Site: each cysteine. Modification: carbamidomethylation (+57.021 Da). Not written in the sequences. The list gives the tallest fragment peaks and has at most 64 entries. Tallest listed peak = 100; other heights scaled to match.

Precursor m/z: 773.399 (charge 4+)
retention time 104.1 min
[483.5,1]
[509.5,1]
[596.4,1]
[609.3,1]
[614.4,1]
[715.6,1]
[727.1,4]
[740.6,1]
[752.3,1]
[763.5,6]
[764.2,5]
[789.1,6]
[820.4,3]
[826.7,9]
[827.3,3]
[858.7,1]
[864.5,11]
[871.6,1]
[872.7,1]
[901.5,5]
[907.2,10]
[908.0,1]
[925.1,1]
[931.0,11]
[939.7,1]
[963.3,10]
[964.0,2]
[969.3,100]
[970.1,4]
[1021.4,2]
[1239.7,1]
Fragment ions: y(14)^2 = 763.5 | y(22)^3 = 789.1 | y(23)^3 = 826.7 | y(24)^3 = 864.5 | y(25)^3 = 907.2 | y(26)^3 = 931.0 | y(27)^3 = 969.3 | y(9)-18 = 901.5 | y(27)-18^3 or y(27)-17^3 = 963.3
Peptide candidates:
1. SVDAQIIGEHGDTELPVWSHANIAGQPLK(+8) - fairly confident, 90%
Mods: a heavy SILAC label on K29; Elemental formula: C130[13C]6H212N36[15N]2O44; Theoretical neutral mass: 3089.5662 Da; Share of listed intensity explained: 80%; Organism: Staphylococcus aureus; Residues the ladder does not order: S1-V2, G8-L15, P16-K29

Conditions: Species of origin: Staphylococcus aureus subsp. aureus str. Newman. The sample was digested using trypsin. Fragmentation = CID. Fragment m/z values are accurate only to about 0.5.